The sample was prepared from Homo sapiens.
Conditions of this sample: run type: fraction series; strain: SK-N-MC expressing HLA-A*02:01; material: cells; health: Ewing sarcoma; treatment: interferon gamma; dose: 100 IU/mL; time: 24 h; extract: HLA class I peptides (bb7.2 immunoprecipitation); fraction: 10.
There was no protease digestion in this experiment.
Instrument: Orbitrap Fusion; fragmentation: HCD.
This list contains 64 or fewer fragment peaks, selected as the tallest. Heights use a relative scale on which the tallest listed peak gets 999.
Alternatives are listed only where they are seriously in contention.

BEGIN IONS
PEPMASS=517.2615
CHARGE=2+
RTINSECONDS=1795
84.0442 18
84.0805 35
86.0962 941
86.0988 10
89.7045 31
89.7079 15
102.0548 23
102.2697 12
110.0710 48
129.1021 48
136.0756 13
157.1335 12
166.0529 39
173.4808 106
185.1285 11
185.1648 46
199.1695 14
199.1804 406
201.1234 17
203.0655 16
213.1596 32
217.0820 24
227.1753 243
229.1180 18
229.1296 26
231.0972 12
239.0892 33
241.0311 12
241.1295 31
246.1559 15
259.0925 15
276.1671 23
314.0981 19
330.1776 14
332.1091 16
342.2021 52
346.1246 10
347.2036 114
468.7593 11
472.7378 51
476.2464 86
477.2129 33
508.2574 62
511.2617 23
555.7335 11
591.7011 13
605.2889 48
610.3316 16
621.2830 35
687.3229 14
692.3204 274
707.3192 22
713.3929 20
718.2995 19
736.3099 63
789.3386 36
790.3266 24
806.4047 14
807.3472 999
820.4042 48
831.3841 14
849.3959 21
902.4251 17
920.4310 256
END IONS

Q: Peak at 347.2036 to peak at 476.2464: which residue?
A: The two peaks differ by 129.0428; this matches glutamate (E), residue mass 129.0426.

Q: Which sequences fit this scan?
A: ILDSEETRA
Estimated probability: 99%

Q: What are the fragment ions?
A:
Imm-E-H2O: 84.0442
Imm-L/I: 86.0962
Imm-E: 102.0548
a2: 199.1804
int LD-CO: 201.1234
int DS: 203.0655
int SE: 217.0820
b2: 227.1753
int LD: 229.1180
y2-NH3: 229.1296
int ET: 231.0972
y2: 246.1559
int EE: 259.0925
int DSE-H2O: 314.0981
y3-NH3: 330.1776
int DSE: 332.1091
b3: 342.2021
int SEE: 346.1246
y3: 347.2036
b8++: 472.7378
y4: 476.2464
parent-H2O++: 508.2574
y5: 605.2889
b6: 687.3229
y6: 692.3204
y7-H2O: 789.3386
y7-NH3: 790.3266
y7: 807.3472
y8-H2O: 902.4251
y8: 920.4310